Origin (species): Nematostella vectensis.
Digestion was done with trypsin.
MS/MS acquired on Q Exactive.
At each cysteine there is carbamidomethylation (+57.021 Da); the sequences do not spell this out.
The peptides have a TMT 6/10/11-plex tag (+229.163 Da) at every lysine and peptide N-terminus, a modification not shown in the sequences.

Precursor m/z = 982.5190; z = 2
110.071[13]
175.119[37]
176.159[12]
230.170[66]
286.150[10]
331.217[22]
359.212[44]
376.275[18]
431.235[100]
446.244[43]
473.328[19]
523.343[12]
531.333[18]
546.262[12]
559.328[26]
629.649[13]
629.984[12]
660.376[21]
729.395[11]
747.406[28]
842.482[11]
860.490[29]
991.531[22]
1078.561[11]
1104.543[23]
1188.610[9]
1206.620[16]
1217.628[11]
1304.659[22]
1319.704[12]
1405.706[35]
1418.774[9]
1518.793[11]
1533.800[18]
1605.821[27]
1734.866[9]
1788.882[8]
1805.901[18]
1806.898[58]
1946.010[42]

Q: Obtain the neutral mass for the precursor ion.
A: Subtract 1.00728 from the m/z and multiply the result by 2: 1963.023 Da.

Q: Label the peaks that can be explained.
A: 175.12 = y1+ | 230.17 = whole tag | 286.15 = y2-NH3+ | 331.22 = a1+ | 359.21 = b1+ | 431.24 = y3+ | 446.24 = b2+ | 531.33 = a3+ | 546.26 = y4+ | 559.33 = b3+ | 660.38 = b4+ | 729.40 = b5-H2O+ | 747.41 = b5+ | 842.48 = b6-H2O+ | 860.49 = b6+ | 991.53 = b7+ | 1078.56 = b8+ | 1104.54 = y9+ | 1188.61 = b9-H2O+ | 1206.62 = b9+ | 1217.63 = y10+ | 1304.66 = y11+ | 1319.70 = b10+ | 1405.71 = y12+ | 1418.77 = b11+ | 1518.79 = y13+ | 1533.80 = b12+ | 1605.82 = y14+

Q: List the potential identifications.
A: ESITSLMSQLVDQQR, probability 99%

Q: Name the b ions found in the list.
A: b1, b2, b3, b4, b5, b6, b7, b8, b9, b10, b11 and b12.

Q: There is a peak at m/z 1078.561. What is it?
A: m/z 1078.561: b8+, the first 8 residues (ESITSLMS), charge 1+.

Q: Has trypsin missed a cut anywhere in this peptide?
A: None present.